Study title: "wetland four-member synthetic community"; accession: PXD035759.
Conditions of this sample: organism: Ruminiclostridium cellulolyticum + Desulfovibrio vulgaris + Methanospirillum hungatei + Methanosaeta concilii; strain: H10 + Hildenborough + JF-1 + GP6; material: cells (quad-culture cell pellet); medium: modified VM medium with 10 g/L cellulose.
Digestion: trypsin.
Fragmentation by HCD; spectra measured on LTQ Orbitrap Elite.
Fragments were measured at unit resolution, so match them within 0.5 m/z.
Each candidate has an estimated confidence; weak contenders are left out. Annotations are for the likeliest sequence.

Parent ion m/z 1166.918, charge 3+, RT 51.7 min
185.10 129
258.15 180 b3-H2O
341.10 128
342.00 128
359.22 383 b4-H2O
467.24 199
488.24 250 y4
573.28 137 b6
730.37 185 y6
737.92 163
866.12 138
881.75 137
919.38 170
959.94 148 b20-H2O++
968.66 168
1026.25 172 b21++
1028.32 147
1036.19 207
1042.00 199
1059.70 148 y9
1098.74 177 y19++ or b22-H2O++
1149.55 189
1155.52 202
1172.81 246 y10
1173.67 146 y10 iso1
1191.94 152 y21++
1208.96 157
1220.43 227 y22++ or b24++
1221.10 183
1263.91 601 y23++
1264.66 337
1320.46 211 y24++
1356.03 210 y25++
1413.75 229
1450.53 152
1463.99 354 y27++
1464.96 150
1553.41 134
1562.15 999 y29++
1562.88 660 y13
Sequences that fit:
1. SSTTPVTDAISGGEYKIDGGNYILTDIEININK (90%)
Mods: none
Explained intensity: 61%
Backbone bonds with an ion: 12 of 32
Protein: SLH domain-containing protein (Ccel_3398, B8I1Q1)
Observed mass: 3497.732 Da
Order not shown by the fragments: S1-T4, P5-V6, T7-D8, S11-G12, G13-G20, Y22-I23, T25-I27, E28-I29, N30-K33